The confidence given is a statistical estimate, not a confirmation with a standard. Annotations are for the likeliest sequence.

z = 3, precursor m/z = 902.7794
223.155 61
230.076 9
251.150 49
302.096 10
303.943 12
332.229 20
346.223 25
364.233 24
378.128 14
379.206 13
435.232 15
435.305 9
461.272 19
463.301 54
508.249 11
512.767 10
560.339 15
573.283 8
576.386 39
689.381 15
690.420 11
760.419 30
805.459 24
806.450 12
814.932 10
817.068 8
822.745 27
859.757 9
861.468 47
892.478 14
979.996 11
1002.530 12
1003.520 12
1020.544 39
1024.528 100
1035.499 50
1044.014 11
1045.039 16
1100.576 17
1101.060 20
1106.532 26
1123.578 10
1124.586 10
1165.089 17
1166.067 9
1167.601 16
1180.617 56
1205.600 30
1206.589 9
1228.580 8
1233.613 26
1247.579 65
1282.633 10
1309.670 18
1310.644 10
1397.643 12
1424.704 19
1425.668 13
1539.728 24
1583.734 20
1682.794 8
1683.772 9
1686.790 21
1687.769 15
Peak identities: 223.155: a2 | 230.076: int ND | 251.150: b2 | 302.096: int DEG | 332.229: y3 | 346.223: b3-H2O | 364.233: b3 | 378.128: int FDD | 435.305: a4 | 461.272: y4 | 463.301: b4 | 512.767: y9++ | 560.339: y5 | 576.386: b5 | 689.381: y6 | 690.420: b6 | 760.419: y7 | 805.459: b7 | 861.468: y8 | 892.478: b8 | 1002.530: b9-H2O | 1003.520: b9-NH3 | 1020.544: b9 | 1024.528: y9 | 1123.578: y10 | 1124.586: y10 13C | 1167.601: b10 | 1180.617: y11 | 1228.580: y22++ | 1282.633: b11 | 1309.670: y12 | 1397.643: b12 | 1424.704: y13 | 1539.728: y14 | 1583.734: b14 | 1682.794: b15 | 1686.790: y15
Candidate: HILVINDSQFDDEGVYTAEVEGKK [99%]
Molecular formula: C119H184N30O42
Theoretical neutral mass: 2705.3184 Da
Precursor mass error: -0.8 ppm
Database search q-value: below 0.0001
From protein: Titin (Ttn, A2ASS6)
Location: 13328-13351
Organism: Mus musculus
Order not fixed by the main ion series: H1-I2, G22-K24

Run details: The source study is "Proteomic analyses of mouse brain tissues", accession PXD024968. The sample was sourced from Mus musculus. The sample was digested using trypsin. Spectra were acquired by HCD fragmentation; the instrument was Q Exactive HF.